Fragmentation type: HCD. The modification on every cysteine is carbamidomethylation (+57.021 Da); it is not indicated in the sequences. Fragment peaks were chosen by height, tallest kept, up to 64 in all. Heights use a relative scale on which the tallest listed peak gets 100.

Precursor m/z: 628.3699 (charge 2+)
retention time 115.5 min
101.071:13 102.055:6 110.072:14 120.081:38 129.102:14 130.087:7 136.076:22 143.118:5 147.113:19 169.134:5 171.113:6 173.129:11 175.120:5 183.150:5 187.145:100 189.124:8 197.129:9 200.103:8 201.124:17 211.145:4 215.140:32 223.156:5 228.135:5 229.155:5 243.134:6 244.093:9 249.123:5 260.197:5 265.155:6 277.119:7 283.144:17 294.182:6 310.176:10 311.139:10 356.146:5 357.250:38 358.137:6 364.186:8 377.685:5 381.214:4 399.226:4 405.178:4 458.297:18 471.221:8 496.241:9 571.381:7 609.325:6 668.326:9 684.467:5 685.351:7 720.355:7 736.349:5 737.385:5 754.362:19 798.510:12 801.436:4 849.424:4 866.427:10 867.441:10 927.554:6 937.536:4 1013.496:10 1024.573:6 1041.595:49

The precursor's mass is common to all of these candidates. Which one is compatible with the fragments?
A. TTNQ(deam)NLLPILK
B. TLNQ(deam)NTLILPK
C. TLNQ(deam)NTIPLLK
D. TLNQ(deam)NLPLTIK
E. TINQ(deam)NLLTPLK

Choice E, TINQ(deam)NLLTPLK.

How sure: 0.95
Peaks accounted for: a2 = 187.145 | y9 = 1041.595 | y3 = 357.250 | b2 = 215.140 | y1 = 147.113 | y4 = 458.297 | y1-H2O = 129.102 | y7 = 798.510 | int NQ(deam) = 244.093 | b6-NH3 = 668.326 | b2-H2O = 197.129 | int INQ(deam)N = 471.221 | y5 = 571.381 | y1-NH3 = 130.087 | b6 = 685.351 | y8 = 927.554 | y9-NH3 = 1024.573 | int NQ(deam)N = 358.137 | y6 = 684.467 | int IN = 228.135 | y2 = 260.197 | int PL-CO = 183.150 | int PL = 211.145